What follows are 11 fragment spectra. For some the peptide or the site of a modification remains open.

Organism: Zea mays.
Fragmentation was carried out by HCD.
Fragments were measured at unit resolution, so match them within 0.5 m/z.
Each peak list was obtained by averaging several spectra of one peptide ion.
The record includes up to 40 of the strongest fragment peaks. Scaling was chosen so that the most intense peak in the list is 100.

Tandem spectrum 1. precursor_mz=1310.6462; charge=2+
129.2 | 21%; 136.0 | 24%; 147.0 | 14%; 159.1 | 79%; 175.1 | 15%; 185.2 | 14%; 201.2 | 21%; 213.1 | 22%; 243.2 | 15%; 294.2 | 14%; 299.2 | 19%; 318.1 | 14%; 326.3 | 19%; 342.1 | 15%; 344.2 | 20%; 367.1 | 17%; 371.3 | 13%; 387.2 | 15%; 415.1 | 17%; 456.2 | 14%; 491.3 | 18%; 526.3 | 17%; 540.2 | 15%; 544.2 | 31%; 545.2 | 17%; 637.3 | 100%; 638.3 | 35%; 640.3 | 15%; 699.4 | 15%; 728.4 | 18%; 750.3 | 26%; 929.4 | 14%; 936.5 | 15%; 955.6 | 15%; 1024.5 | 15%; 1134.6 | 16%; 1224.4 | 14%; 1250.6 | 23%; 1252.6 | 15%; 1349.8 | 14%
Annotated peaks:
m/z 147.0: y1 +K
m/z 294.2: y2 +F
m/z 540.2: y4 +DM
m/z 637.3: y5 +P
m/z 750.3: y6 +L
m/z 936.5: y8 +SV
m/z 1250.6: y11 +VQS
m/z 1349.8: y12 +V
m/z 415.1: b3 +DIW
m/z 129.2: y1-H2O
m/z 1134.6: y10-NH3
m/z 201.2: a2
m/z 387.2: a3
m/z 159.1: imm(W)
m/z 638.3: y5 iso1
Proposed sequence: DIWPSTEEIAQ[Deamidated]VVQSSVLPDMFK [0.90]

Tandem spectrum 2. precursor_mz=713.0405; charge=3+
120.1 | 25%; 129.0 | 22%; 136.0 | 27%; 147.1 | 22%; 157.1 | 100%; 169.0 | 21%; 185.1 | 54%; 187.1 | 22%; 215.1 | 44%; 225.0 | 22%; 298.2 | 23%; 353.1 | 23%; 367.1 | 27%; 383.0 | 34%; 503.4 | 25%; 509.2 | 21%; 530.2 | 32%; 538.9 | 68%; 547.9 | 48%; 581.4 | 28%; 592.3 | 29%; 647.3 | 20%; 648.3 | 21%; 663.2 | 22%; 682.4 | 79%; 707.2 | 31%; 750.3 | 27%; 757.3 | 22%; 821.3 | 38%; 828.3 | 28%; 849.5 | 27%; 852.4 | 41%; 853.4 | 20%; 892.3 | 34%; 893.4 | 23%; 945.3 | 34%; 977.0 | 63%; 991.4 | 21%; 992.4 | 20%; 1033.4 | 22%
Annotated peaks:
m/z 147.1: y1 +K
m/z 592.3: y6
m/z 707.2: y7 +N[Deamidated]
m/z 821.3: y8 +N
m/z 892.3: y9 +A
m/z 991.4: y10 +V
m/z 977.0: y20(2+)
m/z 185.1: b2 +AL
m/z 129.0: y1-H2O
m/z 157.1: a2
m/z 682.4: a8
m/z 1033.4: b11 or y21(2+)
m/z 893.4: y9 iso1
Proposed sequence: ALGGNSPIHSVLVANN[Deamidated]GM[Oxidation]AAVK [0.90]

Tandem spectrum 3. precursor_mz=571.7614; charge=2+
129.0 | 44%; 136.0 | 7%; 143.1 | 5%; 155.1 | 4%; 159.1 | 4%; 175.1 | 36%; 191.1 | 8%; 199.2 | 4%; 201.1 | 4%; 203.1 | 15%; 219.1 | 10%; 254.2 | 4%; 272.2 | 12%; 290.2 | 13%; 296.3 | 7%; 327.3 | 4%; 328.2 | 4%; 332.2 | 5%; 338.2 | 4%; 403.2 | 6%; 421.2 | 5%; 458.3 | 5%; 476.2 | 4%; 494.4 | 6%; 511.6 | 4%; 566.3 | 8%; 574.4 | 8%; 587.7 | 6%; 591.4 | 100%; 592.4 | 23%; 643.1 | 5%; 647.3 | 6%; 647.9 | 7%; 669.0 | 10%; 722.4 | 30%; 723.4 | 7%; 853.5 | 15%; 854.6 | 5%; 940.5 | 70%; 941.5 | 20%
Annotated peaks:
m/z 338.2: y2 +YR
m/z 494.4: y4 +GV
m/z 591.4: y5 +P
m/z 296.3: y5(2+)
m/z 722.4: y6 +M
m/z 853.5: y7 +M
m/z 940.5: y8 +S
m/z 203.1: b2 +AM
m/z 290.2: b3 +S
m/z 421.2: b4 +M
m/z 476.2: y4-H2O
m/z 574.4: y5-NH3
m/z 272.2: b3-H2O
m/z 403.2: b4-H2O
m/z 175.1: y1 or a2
m/z 136.0: imm(Y)
m/z 592.4: y5 iso1
m/z 723.4: y6 iso1
m/z 854.6: y7 iso1
m/z 941.5: y8 iso1
Proposed sequence: AMSMMPGVYR [0.99]

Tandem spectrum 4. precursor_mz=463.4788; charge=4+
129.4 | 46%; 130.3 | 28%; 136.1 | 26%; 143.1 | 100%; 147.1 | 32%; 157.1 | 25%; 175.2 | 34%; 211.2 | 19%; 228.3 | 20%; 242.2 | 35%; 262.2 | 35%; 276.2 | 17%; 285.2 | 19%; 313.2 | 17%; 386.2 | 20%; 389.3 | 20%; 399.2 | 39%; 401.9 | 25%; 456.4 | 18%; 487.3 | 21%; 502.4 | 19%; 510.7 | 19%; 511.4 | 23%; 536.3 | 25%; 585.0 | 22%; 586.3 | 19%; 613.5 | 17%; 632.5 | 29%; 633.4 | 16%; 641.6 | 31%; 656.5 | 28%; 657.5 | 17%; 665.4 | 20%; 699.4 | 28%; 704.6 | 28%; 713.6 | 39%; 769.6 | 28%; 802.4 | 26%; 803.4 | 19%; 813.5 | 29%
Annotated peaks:
m/z 147.1: y1 +K
m/z 262.2: y2 +D
m/z 399.2: y3 +H
m/z 536.3: y4 +H
m/z 665.4: y5 +E
m/z 802.4: y6 +H
m/z 401.9: y6(2+)
m/z 641.6: y11(2+)
m/z 713.6: y13(2+) +GS
m/z 242.2: b3 +AVA
m/z 313.2: b4 +A
m/z 632.5: y11-H2O(2+)
m/z 813.5: b10-H2O
m/z 143.1: a2
m/z 285.2: a4
Proposed sequence: AVAALGSGGFAFHEHHDK [0.99]

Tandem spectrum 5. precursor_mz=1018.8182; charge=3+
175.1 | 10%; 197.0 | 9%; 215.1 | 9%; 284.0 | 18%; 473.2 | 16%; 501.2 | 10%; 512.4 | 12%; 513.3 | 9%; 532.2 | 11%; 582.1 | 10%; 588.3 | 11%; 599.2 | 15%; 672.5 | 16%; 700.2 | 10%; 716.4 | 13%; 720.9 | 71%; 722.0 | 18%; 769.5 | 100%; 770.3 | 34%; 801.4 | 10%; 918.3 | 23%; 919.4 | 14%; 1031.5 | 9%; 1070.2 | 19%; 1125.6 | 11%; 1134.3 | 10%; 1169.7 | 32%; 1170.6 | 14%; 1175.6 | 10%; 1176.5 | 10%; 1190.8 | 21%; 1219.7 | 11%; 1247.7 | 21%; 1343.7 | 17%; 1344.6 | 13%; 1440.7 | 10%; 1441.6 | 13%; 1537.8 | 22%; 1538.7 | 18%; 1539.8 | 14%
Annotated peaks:
m/z 175.1: y1 +R
m/z 512.4: y4 +SLH
m/z 918.3: y8
m/z 1031.5: y9 +I
m/z 1175.6: y11 +GS
m/z 588.3: y11(2+)
m/z 1343.7: y13 +PA
m/z 672.5: y13(2+)
m/z 1440.7: y14 +P
m/z 720.9: y14(2+)
m/z 1537.8: y15 +P
m/z 769.5: y15(2+)
m/z 1070.2: y21(2+)
m/z 1169.7: y23(2+) +AQ[Deamidated]
m/z 1219.7: y24(2+) +V
m/z 215.1: b2 +[Acetyl]-AT
m/z 473.2: b5 +SNG
m/z 716.4: b8 +SGV
m/z 197.0: b2-H2O
m/z 284.0: b3-H2O
m/z 599.2: b7-H2O
m/z 532.2: a6
m/z 919.4: y8 iso1
m/z 1344.6: y13 iso1
m/z 1538.7: y15 iso1
Proposed sequence: [Acetyl]-ATSNGSGVAQ[Deamidated]GEEGKTPPPAGSIGGYESLHR [0.90]; [Acetyl]-ATSN[Deamidated]GSGVAQGEEGKTPPPAGSIGGYESLHR [0.05]
The fragments leave the site open.

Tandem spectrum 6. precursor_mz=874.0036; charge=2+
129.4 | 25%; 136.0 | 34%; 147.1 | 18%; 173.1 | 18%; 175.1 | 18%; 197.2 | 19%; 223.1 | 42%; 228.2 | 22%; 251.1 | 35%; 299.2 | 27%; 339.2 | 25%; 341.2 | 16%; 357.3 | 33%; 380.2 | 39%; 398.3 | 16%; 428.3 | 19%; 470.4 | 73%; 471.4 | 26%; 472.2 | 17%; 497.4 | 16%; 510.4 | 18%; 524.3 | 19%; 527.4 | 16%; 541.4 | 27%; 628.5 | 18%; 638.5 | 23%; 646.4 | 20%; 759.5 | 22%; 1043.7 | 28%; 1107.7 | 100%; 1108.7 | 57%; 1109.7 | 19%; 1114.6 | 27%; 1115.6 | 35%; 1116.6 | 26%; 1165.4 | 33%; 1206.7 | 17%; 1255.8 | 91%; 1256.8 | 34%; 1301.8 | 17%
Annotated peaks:
m/z 147.1: y1 +K
m/z 1107.7: y10
m/z 1206.7: y11 +V
m/z 357.3: b3 +EIN
m/z 541.4: b5 +LA
m/z 339.2: b3-H2O
m/z 524.3: b5-NH3
m/z 470.4: y4 or b4
m/z 1108.7: y10 iso1
Proposed sequence: EINLAVPVAIEKPPEK [0.90]

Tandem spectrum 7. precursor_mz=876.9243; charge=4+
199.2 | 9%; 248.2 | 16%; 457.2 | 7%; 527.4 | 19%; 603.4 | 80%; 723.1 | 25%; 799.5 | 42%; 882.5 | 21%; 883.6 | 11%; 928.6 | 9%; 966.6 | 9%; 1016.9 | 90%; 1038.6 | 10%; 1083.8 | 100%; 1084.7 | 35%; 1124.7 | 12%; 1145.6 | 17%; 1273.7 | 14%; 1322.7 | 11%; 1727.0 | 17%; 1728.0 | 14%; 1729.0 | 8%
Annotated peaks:
m/z 248.2: y2 +TK
m/z 603.4: y5 +PEE
m/z 799.5: y7 +PV
m/z 1727.0: y15
m/z 1083.8: y20(2+)
m/z 723.1: y20(3+)
m/z 1016.9: y28(3+)
m/z 1038.6: b9
m/z 1322.7: b12-NH3
m/z 527.4: a5
m/z 882.5: a8 or y8-H2O
m/z 1728.0: y15 iso1
Proposed sequence: EEAKPEEPKTEAPAEAAPEEVKDETPVPEETK [0.60]; anything else [0.40]

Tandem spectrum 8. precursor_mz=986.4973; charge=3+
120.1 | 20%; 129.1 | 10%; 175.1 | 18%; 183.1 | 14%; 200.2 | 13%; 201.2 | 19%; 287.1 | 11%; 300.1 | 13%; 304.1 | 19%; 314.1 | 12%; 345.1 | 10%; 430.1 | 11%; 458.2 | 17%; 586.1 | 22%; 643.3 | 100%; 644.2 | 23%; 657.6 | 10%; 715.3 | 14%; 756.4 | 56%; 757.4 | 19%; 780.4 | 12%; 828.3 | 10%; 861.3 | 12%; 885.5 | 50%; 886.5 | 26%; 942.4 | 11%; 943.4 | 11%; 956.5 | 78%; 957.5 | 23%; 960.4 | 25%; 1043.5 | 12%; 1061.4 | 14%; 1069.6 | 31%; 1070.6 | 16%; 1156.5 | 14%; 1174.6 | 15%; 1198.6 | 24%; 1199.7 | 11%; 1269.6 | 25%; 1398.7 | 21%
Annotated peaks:
m/z 175.1: y1 +R
m/z 304.1: y2 +E
m/z 643.3: y5 +PLE
m/z 756.4: y6 +L
m/z 885.5: y7 +E
m/z 956.5: y8 +A
m/z 1069.6: y9 +L
m/z 1198.6: y10 +E
m/z 1269.6: y11 +A
m/z 1398.7: y12 +E
m/z 345.1: b4
m/z 458.2: b5 +L
m/z 586.1: b6 +Q
m/z 861.3: b9 +SGM
m/z 960.4: b10 +V
m/z 1061.4: b11 +T
m/z 1174.6: b12 +I
m/z 780.4: b16(2+)
m/z 287.1: y2-NH3
m/z 942.4: b10-H2O
m/z 1043.5: b11-H2O
m/z 1156.5: b12-H2O
m/z 644.2: y5 iso1
m/z 757.4: y6 iso1
m/z 886.5: y7 iso1
m/z 957.5: y8 iso1
m/z 1070.6: y9 iso1
m/z 1199.7: y10 iso1
Proposed sequence: AASDLQSGMVTISAQVEAELAELPLEER [0.99]

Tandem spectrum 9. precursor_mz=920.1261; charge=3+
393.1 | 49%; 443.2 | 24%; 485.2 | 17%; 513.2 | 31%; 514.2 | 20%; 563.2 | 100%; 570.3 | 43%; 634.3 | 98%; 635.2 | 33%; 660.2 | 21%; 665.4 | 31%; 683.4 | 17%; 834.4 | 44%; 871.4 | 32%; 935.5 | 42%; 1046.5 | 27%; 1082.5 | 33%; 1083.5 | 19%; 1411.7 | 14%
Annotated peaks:
m/z 393.1: y3 +M[Oxidation]AR
m/z 563.2: y5 +GI
m/z 634.3: y6 +A
m/z 834.4: y8 +SL
m/z 935.5: y9 +T
m/z 1082.5: y10 +F
m/z 1411.7: y13 +VTE
m/z 513.2: b6
m/z 660.2: b7 +M[Oxidation]
m/z 1046.5: b11
m/z 665.4: b14-H2O(2+)
m/z 485.2: a6
m/z 635.2: y6 iso1
m/z 1083.5: y10 iso1
Proposed sequence: DAAALAM[Oxidation]SDLATSIVTEFTSLAGIM[Oxidation]AR [0.90]

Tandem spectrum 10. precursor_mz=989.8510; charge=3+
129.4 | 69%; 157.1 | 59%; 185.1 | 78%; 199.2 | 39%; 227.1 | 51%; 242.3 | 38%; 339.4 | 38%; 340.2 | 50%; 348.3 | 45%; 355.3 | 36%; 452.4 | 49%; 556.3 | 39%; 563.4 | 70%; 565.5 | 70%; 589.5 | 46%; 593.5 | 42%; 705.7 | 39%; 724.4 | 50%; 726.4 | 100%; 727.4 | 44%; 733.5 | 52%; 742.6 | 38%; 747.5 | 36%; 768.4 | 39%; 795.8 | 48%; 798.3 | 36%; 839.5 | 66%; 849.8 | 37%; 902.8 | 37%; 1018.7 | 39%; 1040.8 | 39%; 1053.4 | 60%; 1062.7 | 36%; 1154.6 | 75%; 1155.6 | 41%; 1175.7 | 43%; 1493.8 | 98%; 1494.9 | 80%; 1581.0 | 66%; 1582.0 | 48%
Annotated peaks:
m/z 348.3: y3 +SNK
m/z 563.4: y5 +SQ
m/z 726.4: y6 +Y
m/z 839.5: y7 +I
m/z 1154.6: y10 +TDV
m/z 1493.8: y13 +PEI
m/z 747.5: y13(2+)
m/z 1581.0: y14 +S
m/z 185.1: b2 +AL
m/z 593.5: b6
m/z 724.4: b7 +M
m/z 1062.7: b11
m/z 1175.7: b12 +I
m/z 727.4: y6 iso1
m/z 1155.6: y10 iso1
m/z 1494.9: y13 iso1
m/z 1582.0: y14 iso1
Proposed sequence: ALSSAYMPIGAILVSPEITDVIYSQSNK [0.90]

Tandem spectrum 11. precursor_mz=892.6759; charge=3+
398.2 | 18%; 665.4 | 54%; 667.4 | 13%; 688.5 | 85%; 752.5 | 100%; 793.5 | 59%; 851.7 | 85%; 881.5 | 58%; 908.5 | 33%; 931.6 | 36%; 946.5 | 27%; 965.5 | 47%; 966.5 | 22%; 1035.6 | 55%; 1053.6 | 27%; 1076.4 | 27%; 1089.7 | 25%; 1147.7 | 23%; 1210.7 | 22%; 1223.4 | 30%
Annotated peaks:
m/z 665.4: y5
m/z 752.5: y6 +S
m/z 881.5: y7 +E
m/z 1210.7: y11
m/z 1223.4: b10
m/z 667.4: b12-H2O(2+)
Proposed sequence: DGEDDFM[Oxidation]HEMAGDGTGNESTM[Oxidation]EIR [0.35]; DGEDDFMHEM[Oxidation]AGDGTGNESTM[Oxidation]EIR [0.25]; anything else [0.40]
The fragments leave the site open.